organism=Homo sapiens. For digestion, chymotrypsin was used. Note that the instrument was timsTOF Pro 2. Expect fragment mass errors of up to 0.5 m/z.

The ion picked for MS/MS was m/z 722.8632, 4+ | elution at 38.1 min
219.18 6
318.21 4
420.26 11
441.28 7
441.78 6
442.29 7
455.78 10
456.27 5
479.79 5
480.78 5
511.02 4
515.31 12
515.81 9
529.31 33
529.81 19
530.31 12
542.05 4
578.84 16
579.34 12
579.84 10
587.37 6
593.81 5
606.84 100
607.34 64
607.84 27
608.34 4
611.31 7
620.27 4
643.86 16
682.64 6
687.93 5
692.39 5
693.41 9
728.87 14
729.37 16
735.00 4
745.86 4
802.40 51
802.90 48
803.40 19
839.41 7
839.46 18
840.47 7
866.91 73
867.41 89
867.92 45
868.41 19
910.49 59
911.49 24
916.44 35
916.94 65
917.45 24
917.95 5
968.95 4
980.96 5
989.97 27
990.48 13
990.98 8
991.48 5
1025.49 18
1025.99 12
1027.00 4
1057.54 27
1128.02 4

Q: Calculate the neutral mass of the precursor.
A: The calculation (m/z − 1.00728) × 4 returns 2887.424 Da.

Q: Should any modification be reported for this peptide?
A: Modifications to report: none.

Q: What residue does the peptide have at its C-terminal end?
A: L/I = leucine or isoleucine.

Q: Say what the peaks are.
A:
318.21	b6(2+)
420.26	b8(2+)
441.28	b4
455.78	b9(2+)
529.31	b10(2+)
578.84	b11(2+)
587.37	y5
606.84	y11(2+)
692.39	b7
728.87	y13(2+)
802.40	y14(2+)
839.46	b8
840.47	b8 isotope
866.91	y15(2+)
910.49	b9
911.49	b9 isotope
916.94	y16(2+)
989.97	y17(2+)
1025.49	y18(2+)
1057.54	b10

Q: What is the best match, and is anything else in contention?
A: VARNPPGFAFVEFEDPRDAADAVREL
Probability correct: 99%

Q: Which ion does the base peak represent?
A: That's y11(2+) at m/z 606.84, in other words the last 11 residues (PRDAADAVREL), charge 2+.

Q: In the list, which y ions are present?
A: y5, y11, y13, y14, y15, y16, y17 and y18.

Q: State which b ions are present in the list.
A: b4, b6, b7, b8, b9, b10 and b11.